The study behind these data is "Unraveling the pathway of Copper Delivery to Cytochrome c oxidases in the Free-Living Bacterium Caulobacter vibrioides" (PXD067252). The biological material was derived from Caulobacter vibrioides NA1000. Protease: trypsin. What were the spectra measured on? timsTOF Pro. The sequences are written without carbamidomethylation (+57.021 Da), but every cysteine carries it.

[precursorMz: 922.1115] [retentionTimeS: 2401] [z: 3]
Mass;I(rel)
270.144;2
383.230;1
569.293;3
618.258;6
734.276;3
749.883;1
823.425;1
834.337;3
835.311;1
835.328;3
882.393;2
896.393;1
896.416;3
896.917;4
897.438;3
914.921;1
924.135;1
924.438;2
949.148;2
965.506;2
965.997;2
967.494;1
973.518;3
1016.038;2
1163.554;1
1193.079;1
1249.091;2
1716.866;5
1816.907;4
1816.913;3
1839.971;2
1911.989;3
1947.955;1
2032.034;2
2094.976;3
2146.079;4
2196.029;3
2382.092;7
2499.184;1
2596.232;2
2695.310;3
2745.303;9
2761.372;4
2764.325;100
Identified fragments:
precursor+: 2764.325
y21+: 2382.092
y5+: 618.258
b16+: 1716.866
y16++ iso1: 896.917
y18+: 2094.976
y19+: 2196.029
b6+: 569.293
y7+: 834.337
b9+: 973.518
y16++: 896.416
b19+: 2032.034
y23+: 2596.232
b18++: 965.997
b3+: 270.144
y17+: 1947.955
b15++: 823.425
b4+: 383.230
b14++: 749.883
Best hit: APTLGETFRPPTQ[+0.9840]TFATITDPCDAR
Match probability: 0.80
Other candidates: APTLGETFRPPTQTFATITDPCDAR[+0.9840] (confidence 0.10)
Organism: Caulobacter vibrioides
Observed mass: 2763.313 Da